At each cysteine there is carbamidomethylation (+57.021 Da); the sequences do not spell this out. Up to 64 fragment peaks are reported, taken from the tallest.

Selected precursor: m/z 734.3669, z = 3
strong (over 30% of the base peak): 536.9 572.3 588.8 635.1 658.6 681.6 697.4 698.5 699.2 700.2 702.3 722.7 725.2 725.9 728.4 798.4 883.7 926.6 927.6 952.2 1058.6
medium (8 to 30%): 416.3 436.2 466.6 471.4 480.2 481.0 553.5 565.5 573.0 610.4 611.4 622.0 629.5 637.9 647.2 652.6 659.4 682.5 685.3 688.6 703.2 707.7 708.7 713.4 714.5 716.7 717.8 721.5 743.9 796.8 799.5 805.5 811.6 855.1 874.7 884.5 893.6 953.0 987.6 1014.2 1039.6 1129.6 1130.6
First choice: LNAHGVETHLAMETSGHGAIR 99%
Elemental formula: C92H149N31O30S
Calculated mass: 2200.0807 Da
Mass error: -0.8 ppm
Backbone bonds with an ion: 15 of 20
Organism: Eubacterium limosum
Order taken from the database: L1-N2, V6-E7, T8-H9, G18-I20
Ions assigned: 416.3 -> y4 | 436.2 -> b4 | 536.9 -> b10++ | 553.5 -> y5 | 565.5 -> y11++ | 572.3 -> b11++ | 610.4 -> y6 | 622.0 -> y12++ | 635.1 -> y18+++ | 637.9 -> b12++ | 697.4 -> y7 | 702.3 -> b13++ | 721.5 -> b7 | 728.4 -> precursor-H2O+++ | 798.4 -> y8 | 799.5 -> y8 M+1 | 855.1 -> y16++ | 883.7 -> y17++ | 893.6 -> b17++ | 952.2 -> y18++ | 987.6 -> y19++ | 1014.2 -> b20++ | 1058.6 -> y10 | 1129.6 -> y11

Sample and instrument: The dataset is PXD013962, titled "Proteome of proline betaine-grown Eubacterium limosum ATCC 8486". Species: Eubacterium limosum. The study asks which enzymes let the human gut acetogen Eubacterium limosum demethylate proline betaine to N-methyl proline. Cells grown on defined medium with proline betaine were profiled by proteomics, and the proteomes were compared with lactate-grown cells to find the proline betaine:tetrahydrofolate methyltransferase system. Sample details: strain: ATCC 8486; material: cells; medium: defined medium with 50 mM proline betaine; treatment: growth substrate proline betaine. Proteins were cut into peptides with trypsin. MS used: Orbitrap Fusion. Fragment masses are of low resolution, good to about 0.5 m/z.